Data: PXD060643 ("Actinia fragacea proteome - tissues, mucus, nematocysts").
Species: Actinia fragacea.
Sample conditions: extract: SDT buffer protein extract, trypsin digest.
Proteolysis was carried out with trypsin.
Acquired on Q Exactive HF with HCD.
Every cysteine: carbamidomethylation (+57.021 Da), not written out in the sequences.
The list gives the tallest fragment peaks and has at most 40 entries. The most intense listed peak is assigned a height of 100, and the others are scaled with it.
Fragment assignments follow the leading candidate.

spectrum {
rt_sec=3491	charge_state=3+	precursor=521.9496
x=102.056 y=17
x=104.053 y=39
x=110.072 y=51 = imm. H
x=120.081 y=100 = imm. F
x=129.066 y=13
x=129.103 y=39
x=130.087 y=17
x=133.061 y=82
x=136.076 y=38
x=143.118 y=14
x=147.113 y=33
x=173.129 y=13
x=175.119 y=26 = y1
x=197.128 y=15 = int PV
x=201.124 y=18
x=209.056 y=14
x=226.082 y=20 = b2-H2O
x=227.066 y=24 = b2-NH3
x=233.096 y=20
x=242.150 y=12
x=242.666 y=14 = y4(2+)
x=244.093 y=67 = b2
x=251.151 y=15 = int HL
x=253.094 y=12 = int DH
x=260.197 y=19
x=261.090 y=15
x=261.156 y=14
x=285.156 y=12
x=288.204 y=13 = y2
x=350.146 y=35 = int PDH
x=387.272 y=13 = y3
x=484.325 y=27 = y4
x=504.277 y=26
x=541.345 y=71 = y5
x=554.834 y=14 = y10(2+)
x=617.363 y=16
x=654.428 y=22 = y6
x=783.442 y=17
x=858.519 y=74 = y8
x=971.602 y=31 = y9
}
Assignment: DQPDHLGFLGPVIR
Reliability: secure
Close rivals: none close
Modifications: none
Formula: C71H110N20O20
Share of listed intensity explained: 57%
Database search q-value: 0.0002
Protein: Hephaestin-like protein isoform X1 (LOC116308768, A0A6P8J5W3)
Protein positions: 456-469
Order taken from the database: D1-Q2, P3-D4, G7-F8